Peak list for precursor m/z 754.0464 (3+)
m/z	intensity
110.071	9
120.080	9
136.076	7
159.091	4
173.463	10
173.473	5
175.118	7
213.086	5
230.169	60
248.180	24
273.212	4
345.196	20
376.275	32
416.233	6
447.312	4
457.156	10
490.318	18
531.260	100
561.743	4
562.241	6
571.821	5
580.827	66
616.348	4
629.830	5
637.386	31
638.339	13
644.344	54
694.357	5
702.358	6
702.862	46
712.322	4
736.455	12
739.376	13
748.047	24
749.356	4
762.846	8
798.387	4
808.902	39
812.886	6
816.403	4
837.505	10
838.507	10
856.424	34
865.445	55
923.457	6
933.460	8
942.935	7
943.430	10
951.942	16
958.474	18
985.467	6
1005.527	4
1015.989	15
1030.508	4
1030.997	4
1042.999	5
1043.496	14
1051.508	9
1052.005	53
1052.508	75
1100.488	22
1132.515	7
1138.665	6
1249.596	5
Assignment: (tmt)-DADIPDEDTSLTVFNK(tmt) with a sodium ion in place of a proton (+21.982 Da); the site is not settled (90%)
Protein: Uncharacterized protein (CTHT_0029880, G0S8H3)
Labelled peaks: {"120.080": "imm F", "213.086": "internal PD", "230.169": "whole tag", "345.196": "b1", "376.275": "y1", "416.233": "b2", "490.318": "y2", "531.260": "b3", "616.348": "a4", "629.830": "y9-NH3^2+", "637.386": "y3", "638.339": "y9^2+", "644.344": "b4", "702.862": "y10^2+", "736.455": "y4", "748.047": "prec-H2O^3+", "808.902": "y12^2+", "837.505": "y5", "838.507": "y5 M+1", "856.424": "b6", "865.445": "y13^2+", "958.474": "y15^2+", "985.467": "b7", "1138.665": "y8"}

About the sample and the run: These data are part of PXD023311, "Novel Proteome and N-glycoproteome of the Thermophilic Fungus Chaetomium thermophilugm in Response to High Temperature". The material is from Thermochaetoides thermophila. The study asks how the thermophilic fungus Chaetomium thermophilum adapts to high temperature. Mycelia grown for 3 days at the minimum, optimum and maximum growth temperatures (30, 50 and 55 °C) were compared by TMT-labelled quantitative proteomics and HILIC-enriched N-glycoproteomics. The protease here was trypsin. Instrument used: Q Exactive Plus. Fragmentation used: HCD.